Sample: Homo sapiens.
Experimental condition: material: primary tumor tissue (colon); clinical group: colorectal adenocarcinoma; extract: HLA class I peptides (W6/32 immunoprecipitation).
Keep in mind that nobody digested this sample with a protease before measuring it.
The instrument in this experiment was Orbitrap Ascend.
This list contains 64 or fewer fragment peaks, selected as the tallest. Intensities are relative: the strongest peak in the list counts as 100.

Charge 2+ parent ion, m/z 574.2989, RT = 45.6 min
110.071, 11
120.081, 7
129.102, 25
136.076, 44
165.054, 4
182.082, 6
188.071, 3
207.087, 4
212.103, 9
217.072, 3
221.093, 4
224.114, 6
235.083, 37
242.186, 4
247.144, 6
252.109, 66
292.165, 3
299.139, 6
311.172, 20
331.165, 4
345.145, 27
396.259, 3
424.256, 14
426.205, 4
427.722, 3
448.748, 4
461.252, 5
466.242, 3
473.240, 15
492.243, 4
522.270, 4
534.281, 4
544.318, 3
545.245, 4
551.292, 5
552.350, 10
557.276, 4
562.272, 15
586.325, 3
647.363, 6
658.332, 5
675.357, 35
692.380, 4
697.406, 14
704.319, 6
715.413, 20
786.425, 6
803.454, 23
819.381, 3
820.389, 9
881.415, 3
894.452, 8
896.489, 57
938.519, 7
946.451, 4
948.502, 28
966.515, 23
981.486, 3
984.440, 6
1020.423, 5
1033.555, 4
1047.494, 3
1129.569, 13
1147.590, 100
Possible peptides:
#1 NHPNVIKYY (99%)
Modifications: none; Molecular formula: C54H78N14O14; Backbone bonds with an ion: 6 of 8; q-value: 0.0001; Protein match: Serine/threonine-protein kinase Nek7 (NEK7, Q8TDX7); Organism: Homo sapiens; Stretches of unproven order: P3-V5
Fragment annotation: 182.082 -> y1 | 345.145 -> y2 | 473.240 -> y3 | 586.325 -> y4 | 896.489 -> y7 | 448.748 -> y7^2 | 1033.555 -> y8 | 252.109 -> b2 | 562.272 -> b5 | 675.357 -> b6 | 803.454 -> b7 | 966.515 -> b8 | 235.083 -> b2-17 | 545.245 -> b5-17 | 658.332 -> b6-17 | 786.425 -> b7-17 | 948.502 -> b8-18 | 224.114 -> a2 | 534.281 -> a5 | 647.363 -> a6 | 938.519 -> a8 | 1147.590 -> parent | 212.103 -> int PN | 242.186 -> int IK | 292.165 -> int KY | 311.172 -> int PNV | 424.256 -> int PNVI | 552.350 -> int PNVIK | 715.413 -> int PNVIKY | 110.071 -> immonium H | 136.076 -> immonium Y
Probably mixed in: VTKRMYDSF (2+, m/z 573.78): 894.452 -> b7 | 946.451 -> y7 | 981.486 -> b8 | 1047.494 -> y8